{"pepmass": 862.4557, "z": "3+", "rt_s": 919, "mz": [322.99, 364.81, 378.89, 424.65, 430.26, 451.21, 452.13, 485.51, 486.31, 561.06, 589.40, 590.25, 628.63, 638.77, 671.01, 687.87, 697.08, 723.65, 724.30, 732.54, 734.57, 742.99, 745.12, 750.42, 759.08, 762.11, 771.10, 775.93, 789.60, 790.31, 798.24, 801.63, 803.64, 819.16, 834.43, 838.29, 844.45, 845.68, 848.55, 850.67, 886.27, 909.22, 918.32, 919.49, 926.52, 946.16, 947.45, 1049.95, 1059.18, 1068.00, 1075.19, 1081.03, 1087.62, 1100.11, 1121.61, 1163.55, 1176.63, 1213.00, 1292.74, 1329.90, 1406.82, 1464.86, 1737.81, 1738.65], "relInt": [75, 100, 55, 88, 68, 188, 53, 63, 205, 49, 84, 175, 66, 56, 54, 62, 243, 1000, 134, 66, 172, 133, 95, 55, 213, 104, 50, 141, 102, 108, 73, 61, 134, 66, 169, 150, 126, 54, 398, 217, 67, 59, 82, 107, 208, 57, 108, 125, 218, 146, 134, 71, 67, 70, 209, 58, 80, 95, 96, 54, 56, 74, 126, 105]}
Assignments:
424.65,y(5)²⁺
451.21,y(1)
452.13,y(1) isotope
723.65,b(12)-H2O²⁺
734.57,y(4)
848.55,y(5)
926.52,b(16)²⁺
947.45,y(6)
1059.18,b(19)-H2O²⁺
1068.00,b(19)²⁺
1121.61,y(8)
1163.55,b(9)
1292.74,b(10)
1464.86,b(12)
1737.81,b(15)
1738.65,b(15) isotope
Best match: (+304.21)-GDGEISSNVETASSVNPSVK(+304.21)
Estimated probability: 90%
Other contenders: none
Modified residues: an iTRAQ 8-plex tag on the N-terminus and an iTRAQ 8-plex tag on K20
Mass error: +0.4 ppm
Matched intensity: 41%
Protein: ADP-ribosylation factor guanine nucleotide-exchange factor SEC7 (SEC7, P11075)

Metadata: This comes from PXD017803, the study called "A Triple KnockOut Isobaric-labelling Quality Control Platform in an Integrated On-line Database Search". Organism: Saccharomyces cerevisiae. Digestion protease: trypsin. MS/MS fragmentation: CID. MS2 resolution: low (0.5 m/z tolerance).